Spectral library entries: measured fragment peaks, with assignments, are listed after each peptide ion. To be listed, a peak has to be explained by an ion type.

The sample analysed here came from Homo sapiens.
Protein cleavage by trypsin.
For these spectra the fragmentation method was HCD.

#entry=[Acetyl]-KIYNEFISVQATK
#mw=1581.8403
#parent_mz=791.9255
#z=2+
143.1177 <139> a1
147.1123 <53> y1
248.1603 <84> y2
256.2011 <944> a2
267.1702 <20> b2-NH3
284.1961 <685> b2
319.1970 <170> y3
391.1625 <11> NEF internal
407.1575 <15> YNE internal
419.2632 <23> a3
429.2473 <21> b3-H2O
447.2570 <439> b3
546.3218 <67> y5
554.2230 <16> YNEF internal
561.3027 <70> b4
633.3542 <509> y6
650.3311 <18> y11 2+
673.3194 <69> b5-NH3
690.3436 <190> b5
746.4377 <224> y7
782.9205 <84> precursor-H2O 2+
783.4156 <236> precursor-NH3 2+
820.3867 <51> b6-NH3
837.4098 <73> b6
893.5070 <319> y8
933.4716 <60> b7-NH3
950.4977 <92> b7
1004.5334 <15> y9-H2O
1005.5157 <24> y9-NH3
1022.5457 <185> y9
1118.5742 <42> b9-H2O
1136.5918 <310> b9
1282.6190 <81> y11-NH3
1299.6555 <999> y11
1412.7487 <54> y12
//
Estimated probability: 98%

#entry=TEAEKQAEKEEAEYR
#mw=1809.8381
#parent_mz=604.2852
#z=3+
101.0711 <99> Imm-Q
102.0550 <175> Imm-E
136.0753 <67> Imm-Y
173.0917 <105> EA-CO internal
175.1185 <161> y1
201.0865 <108> EA internal
203.1020 <999> a2
213.0864 <72> b2-H2O
231.0969 <744> b2
240.1335 <178> EK-H2O internal
258.1443 <49> EK internal
284.1233 <52> b3-H2O
302.1337 <138> b3
338.1812 <461> y2
431.1761 <54> b4
457.2391 <108> AEKQ internal
462.7235 <124> y7 2+
467.2236 <89> y3
527.5887 <103> y13 3+
538.2606 <228> y4
570.6027 <54> y14 3+
572.7784 <60> b10 2+
598.2820 <87> precursor-H2O 3+
617.7870 <51> y10-H2O 2+
618.2797 <86> y10-NH3 2+
626.7919 <80> y10 2+
667.3027 <275> y5
690.8399 <253> y11 2+
746.3532 <44> y12-H2O 2+
746.8549 <61> y12-H2O 2+ 13C
755.3602 <119> y12 2+
755.8615 <123> y12 2+ 13C
781.8716 <56> y13-H2O 2+
782.3699 <71> y13-NH3 2+
790.8788 <717> y13 2+
796.3447 <327> y6
855.3990 <119> y14 2+
887.4072 <57> b8
924.4392 <137> y7
1053.4843 <67> y8
1124.5198 <113> y9
//
Estimated probability: 99%

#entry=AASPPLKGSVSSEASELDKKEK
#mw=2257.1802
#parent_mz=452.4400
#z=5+
102.0556 <233> Imm-E
115.0872 <190> a2
129.1026 <999> y1-H2O
130.0866 <132> y1-NH3
143.0819 <149> b2
147.1129 <195> y1
226.1187 <84> GSV-H2O internal
230.1126 <56> b3
244.1293 <46> GSV internal
258.1437 <71> y2-H2O
276.1559 <46> y2
404.2508 <58> y3
488.7708 <92> y8 2+
515.2781 <59> y9-H2O 2+
524.2907 <112> y9 2+
532.3458 <63> y4
579.8015 <48> y10-H2O 2+
580.3462 <51> PPLKGS internal
647.3770 <73> y5
760.4586 <82> y6
791.4438 <52> b9-H2O
809.4547 <50> b9
//
Estimated probability: 90%